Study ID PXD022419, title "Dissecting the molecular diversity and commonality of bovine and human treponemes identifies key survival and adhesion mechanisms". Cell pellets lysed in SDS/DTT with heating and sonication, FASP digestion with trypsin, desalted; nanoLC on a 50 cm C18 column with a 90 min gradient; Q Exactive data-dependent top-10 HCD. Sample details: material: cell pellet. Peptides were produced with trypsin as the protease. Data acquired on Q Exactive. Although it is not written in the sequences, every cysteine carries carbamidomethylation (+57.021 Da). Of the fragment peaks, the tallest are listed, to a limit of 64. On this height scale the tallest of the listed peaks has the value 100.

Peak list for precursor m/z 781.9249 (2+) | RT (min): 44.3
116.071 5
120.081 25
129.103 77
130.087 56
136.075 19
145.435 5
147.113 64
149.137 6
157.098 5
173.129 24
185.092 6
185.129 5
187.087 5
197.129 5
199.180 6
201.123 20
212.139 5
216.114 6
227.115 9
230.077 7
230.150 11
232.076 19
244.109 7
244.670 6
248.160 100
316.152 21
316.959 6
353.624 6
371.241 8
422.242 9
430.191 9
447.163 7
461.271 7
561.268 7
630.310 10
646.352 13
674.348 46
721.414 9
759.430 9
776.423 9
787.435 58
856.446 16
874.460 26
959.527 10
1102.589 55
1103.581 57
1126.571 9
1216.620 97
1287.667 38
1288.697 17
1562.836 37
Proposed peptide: SRDTTILSLDNVTK, very strong
Molecular formula: C65H115N19O25
Theoretical neutral mass: 1561.8312 Da
Precursor mass error: +2.6 ppm
Intensity explained: 70%
Bonds covered: 8 of 13
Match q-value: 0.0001
Precursor neutral mass: 1561.835 Da
Identified fragments:
147.113: y1
248.160: y2
461.271: y4
776.423: y7
561.268: b5
674.348: b6
787.435: b7
874.460: b8
1102.589: b10
1216.620: b11
129.103: y1-18
130.087: y1-17
230.150: y2-18
227.115: b2-17
856.446: b8-18
646.352: a6
1562.836: parent
173.129: int(LS-28)
201.123: int(LS)
230.077: int(DN)
316.152: int(SLD)
430.191: int(SLDN)